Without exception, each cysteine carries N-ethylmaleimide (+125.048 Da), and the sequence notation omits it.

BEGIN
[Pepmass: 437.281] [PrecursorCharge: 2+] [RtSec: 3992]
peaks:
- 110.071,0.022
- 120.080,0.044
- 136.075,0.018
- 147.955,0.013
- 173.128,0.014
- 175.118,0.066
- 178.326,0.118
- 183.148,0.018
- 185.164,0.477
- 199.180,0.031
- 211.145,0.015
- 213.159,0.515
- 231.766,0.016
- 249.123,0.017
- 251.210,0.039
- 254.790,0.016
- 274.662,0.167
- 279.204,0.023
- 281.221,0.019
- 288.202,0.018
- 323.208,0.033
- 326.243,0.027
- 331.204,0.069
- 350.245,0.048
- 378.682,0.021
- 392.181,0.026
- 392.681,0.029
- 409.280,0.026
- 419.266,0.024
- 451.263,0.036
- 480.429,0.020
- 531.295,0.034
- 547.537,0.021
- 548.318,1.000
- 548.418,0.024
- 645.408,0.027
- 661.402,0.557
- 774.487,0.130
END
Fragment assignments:
ion	m/z
y1+ +R	175.118
y2+ +L	288.202
y3+ +Y	451.263
y4+ +P	548.318
y4++	274.662
y5+ +L	661.402
y5++	331.204
y6+ +L	774.487
b2+ +VL	213.159
b3+ +L	326.243
y4-NH3+	531.295
a2+	185.164
int(LP-CO)	183.148
int(LP)	211.145
immonium Y	136.075
Peptide call: VLLPYLR (confidence 99%)
Modifications: none; Chemical formula: C43H72N10O9; Matched intensity: 82%; Residues the ladder does not order: none

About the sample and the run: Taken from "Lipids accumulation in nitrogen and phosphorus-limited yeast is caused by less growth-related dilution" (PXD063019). Species listed for the study: Yarrowia lipolytica and Rhodotorula toruloides. Sample details: strain: IFO0880; material: cells; method: label-free data-dependent acquisition, Orbitrap Fusion Lumos. Cleavage enzyme: trypsin. Frag. method: HCD.